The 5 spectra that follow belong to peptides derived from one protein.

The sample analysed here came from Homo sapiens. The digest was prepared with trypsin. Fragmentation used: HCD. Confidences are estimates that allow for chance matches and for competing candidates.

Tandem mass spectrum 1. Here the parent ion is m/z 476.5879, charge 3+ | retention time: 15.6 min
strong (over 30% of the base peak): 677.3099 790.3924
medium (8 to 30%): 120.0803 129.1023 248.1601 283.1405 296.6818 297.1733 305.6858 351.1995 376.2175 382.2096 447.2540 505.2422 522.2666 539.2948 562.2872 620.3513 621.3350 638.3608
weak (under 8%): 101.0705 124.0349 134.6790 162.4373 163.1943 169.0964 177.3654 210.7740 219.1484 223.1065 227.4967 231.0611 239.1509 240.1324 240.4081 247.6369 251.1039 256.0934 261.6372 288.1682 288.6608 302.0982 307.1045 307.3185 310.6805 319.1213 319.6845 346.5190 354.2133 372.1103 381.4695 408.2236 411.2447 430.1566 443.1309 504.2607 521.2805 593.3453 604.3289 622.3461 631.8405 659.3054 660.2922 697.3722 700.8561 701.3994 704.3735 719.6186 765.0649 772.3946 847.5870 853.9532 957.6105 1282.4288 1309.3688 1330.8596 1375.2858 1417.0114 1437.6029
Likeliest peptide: QKPANVLN[Deamidated]DAQTK
Match confidence: near certain
Also possible: n/a
Fragment assignments: 248.1601 is y2, 376.2175 is y3, 447.2540 is y4, 562.2872 is y5, 677.3099 is y6, 790.3924 is y7, 354.2133 is b3, 539.2948 is b5, 638.3608 is b6, 319.6845 is b6^2, 129.1023 is y1-H2O, 659.3054 is y6-H2O, 239.1509 is b2-H2O, 240.1324 is b2-NH3, 120.0803 is b2-H2O^2, 169.0964 is b3-NH3^2, 408.2236 is b4-NH3, 521.2805 is b5-H2O, 522.2666 is b5-NH3, 261.6372 is b5-NH3^2, 620.3513 is b6-H2O, 621.3350 is b6-NH3, 310.6805 is b6-H2O^2, 101.0705 is a1, 231.0611 is internal-N[Deamidated]D, 283.1405 is internal-PAN, 302.0982 is internal-N[Deamidated]DA, 382.2096 is internal-PANV, 430.1566 is internal-N[Deamidated]DAQ

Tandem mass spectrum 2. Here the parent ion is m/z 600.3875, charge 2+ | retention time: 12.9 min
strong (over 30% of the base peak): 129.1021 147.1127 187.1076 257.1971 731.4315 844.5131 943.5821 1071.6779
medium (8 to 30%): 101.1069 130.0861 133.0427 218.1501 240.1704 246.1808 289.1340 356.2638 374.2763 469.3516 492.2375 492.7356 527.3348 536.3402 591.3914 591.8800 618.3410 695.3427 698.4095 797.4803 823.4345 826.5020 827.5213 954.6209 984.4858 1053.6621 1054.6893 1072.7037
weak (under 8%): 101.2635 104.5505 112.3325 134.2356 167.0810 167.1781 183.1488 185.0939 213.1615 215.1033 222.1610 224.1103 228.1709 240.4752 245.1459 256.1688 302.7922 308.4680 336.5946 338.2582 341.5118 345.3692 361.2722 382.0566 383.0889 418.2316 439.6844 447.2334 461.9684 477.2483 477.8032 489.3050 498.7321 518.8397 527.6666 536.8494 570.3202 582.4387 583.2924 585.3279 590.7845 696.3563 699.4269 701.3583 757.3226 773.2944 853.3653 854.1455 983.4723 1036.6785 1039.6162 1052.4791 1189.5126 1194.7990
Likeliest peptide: KKVILEDKVK
Match confidence: near certain
Also possible: n/a
Fragment assignments: 147.1127 is y1, 246.1808 is y2, 374.2763 is y3, 489.3050 is y4, 618.3410 is y5, 731.4315 is y6, 844.5131 is y7, 943.5821 is y8, 1071.6779 is y9, 536.3402 is y9^2, 257.1971 is b2, 356.2638 is b3, 469.3516 is b4, 582.4387 is b5, 826.5020 is b7, 477.8032 is b8^2, 1053.6621 is b9, 527.3348 is b9^2, 129.1021 is y1-H2O, 130.0861 is y1-NH3, 228.1709 is y2-H2O, 240.1704 is b2-NH3, 338.2582 is b3-H2O, 101.1069 is a1, 591.3914 is precursor-H2O^2, 591.8800 is precursor-NH3^2, 213.1615 is internal-VI

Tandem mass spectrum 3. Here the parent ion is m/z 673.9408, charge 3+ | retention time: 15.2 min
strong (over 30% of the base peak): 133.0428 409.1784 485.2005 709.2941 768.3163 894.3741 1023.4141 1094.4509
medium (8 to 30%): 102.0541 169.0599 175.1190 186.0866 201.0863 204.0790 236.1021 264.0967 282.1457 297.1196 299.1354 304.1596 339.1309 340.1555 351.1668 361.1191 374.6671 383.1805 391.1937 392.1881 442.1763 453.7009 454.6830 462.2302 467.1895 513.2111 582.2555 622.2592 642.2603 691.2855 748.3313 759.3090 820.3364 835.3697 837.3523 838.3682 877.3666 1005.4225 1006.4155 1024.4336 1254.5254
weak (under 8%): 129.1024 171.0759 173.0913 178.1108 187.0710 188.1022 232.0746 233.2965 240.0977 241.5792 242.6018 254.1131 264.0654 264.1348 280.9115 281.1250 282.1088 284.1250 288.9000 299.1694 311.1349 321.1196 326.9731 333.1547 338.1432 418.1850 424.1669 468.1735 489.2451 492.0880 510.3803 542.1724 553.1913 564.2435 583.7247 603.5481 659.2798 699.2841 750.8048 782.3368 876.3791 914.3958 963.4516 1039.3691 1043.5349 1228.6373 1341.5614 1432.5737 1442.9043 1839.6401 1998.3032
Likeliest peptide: [Acetyl]-QQGEPPSC[Carbamidomethyl]AEGQSC[Carbamidomethyl]ASER
Match confidence: near certain
Also possible: n/a
Fragment assignments: 175.1190 is y1, 304.1596 is y2, 391.1937 is y3, 462.2302 is y4, 622.2592 is y5, 709.2941 is y6, 837.3523 is y7, 894.3741 is y8, 1023.4141 is y9, 1094.4509 is y10, 768.3163 is y14^2, 171.0759 is b1, 299.1354 is b2, 485.2005 is b4, 582.2555 is b5, 691.2855 is y6-H2O, 820.3364 is y7-NH3, 759.3090 is y14-H2O^2, 281.1250 is b2-H2O, 282.1088 is b2-NH3, 338.1432 is b3-H2O, 339.1309 is b3-NH3, 467.1895 is b4-H2O, 468.1735 is b4-NH3, 564.2435 is b5-H2O, 748.3313 is b7-H2O, 169.0599 is internal-GE-H2O, 173.0913 is internal-AE-CO, 186.0866 is internal-QG, 187.0710 is internal-GE, 201.0863 is internal-AE, 204.0790 is internal-C[Carbamidomethyl]A-CO, 232.0746 is internal-C[Carbamidomethyl]A, 264.1348 is internal-PPS-H2O, 282.1457 is internal-PPS, 284.1250 is internal-GEP, 361.1191 is internal-C[Carbamidomethyl]AE, 442.1763 is internal-PPSC[Carbamidomethyl], 513.2111 is internal-PPSC[Carbamidomethyl]A, 102.0541 is immonium E, 133.0428 is immonium C(cam)

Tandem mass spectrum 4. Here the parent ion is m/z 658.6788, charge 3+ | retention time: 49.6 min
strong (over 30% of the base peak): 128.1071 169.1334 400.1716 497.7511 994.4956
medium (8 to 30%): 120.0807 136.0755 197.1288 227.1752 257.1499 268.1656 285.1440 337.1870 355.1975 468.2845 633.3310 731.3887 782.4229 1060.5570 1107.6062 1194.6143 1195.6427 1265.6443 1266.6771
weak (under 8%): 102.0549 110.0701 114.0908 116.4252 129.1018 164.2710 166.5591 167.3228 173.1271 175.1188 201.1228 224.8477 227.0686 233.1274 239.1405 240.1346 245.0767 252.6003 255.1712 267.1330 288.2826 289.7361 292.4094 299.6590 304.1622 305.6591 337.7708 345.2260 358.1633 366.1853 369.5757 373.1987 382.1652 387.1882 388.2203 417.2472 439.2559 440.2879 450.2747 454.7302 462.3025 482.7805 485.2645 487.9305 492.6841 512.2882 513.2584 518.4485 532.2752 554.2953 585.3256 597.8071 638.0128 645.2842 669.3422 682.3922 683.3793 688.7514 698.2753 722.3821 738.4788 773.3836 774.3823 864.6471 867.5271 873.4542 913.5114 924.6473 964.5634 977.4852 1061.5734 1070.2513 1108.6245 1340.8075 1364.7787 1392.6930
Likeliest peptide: [Acetyl]-LEDIPVASLPDLHDIER
Match confidence: near certain
Also possible: n/a
Fragment assignments: 175.1188 is y1, 304.1622 is y2, 417.2472 is y3, 532.2752 is y4, 669.3422 is y5, 782.4229 is y6, 994.4956 is y8, 497.7511 is y8^2, 554.2953 is y9^2, 1194.6143 is y10, 597.8071 is y10^2, 1265.6443 is y11, 633.3310 is y11^2, 731.3887 is y13^2, 285.1440 is b2, 400.1716 is b3, 513.2584 is b4, 977.4852 is y8-NH3, 722.3821 is y13-H2O^2, 267.1330 is b2-H2O, 382.1652 is b3-H2O, 128.1071 is a1, 257.1499 is a2, 485.2645 is a4, 169.1334 is internal-PV-CO, 173.1271 is internal-SL-CO, 197.1288 is internal-PV, 201.1228 is internal-SL, 227.0686 is internal-ED-H2O, 245.0767 is internal-ED, 268.1656 is internal-PVA, 355.1975 is internal-PVAS, 358.1633 is internal-EDI, 439.2559 is internal-LPDL, 468.2845 is internal-PVASL, 102.0549 is immonium E, 110.0701 is immonium H

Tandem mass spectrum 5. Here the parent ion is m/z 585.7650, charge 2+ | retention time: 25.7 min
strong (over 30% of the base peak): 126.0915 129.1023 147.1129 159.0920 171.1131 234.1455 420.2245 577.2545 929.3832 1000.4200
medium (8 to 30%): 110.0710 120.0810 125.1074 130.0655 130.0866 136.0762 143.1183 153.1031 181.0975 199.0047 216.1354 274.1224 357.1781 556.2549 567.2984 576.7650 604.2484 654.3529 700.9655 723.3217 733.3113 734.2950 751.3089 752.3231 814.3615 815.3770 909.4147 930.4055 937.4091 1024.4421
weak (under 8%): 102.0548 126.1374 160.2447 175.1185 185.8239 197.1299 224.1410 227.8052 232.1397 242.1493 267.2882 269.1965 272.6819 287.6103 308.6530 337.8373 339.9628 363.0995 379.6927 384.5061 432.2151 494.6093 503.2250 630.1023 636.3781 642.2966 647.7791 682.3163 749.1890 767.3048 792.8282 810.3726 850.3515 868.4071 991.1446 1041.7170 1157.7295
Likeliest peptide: [Acetyl]-KADC[Carbamidomethyl]SFWSK
Match confidence: near certain
Also possible: n/a
Fragment assignments: 147.1129 is y1, 234.1455 is y2, 420.2245 is y3, 567.2984 is y4, 814.3615 is y6, 929.3832 is y7, 1000.4200 is y8, 171.1131 is b1, 242.1493 is b2, 357.1781 is b3, 751.3089 is b6, 129.1023 is y1-H2O, 130.0866 is y1-NH3, 216.1354 is y2-H2O, 224.1410 is b2-H2O, 143.1183 is a1, 576.7650 is precursor-H2O^2, 577.2545 is precursor-NH3^2, 363.0995 is internal-DC[Carbamidomethyl]S, 120.0810 is immonium F, 159.0920 is immonium W

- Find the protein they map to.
  Thyroglobulin (TG, P01266).